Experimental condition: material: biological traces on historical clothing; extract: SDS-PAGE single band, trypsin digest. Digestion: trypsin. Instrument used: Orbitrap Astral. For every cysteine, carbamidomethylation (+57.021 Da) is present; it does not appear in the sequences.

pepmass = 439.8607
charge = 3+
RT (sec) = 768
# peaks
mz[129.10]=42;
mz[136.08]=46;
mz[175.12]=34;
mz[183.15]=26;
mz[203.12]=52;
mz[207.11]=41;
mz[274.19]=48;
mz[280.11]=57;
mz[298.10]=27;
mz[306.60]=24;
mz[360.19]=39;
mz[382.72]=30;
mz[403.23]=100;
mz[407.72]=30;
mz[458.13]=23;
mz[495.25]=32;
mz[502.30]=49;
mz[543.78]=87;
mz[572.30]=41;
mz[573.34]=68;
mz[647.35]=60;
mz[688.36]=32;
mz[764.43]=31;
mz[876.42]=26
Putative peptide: CHCATDAVEVR
Assignment confidence: near certain
Modified residues: only the fixed ones
Molecular formula: C51H84N18O19S2
Monoisotopic mass: 1316.5602 Da
Precursor mass error: +0.1 ppm
Precursor neutral mass: 1316.560 Da
Ion assignments: 175.12: y1 | 274.19: y2 | 298.10: b2 | 306.60: b5-18^2 | 403.23: y3 | 458.13: b3 | 502.30: y4 | 573.34: y5 | 688.36: y6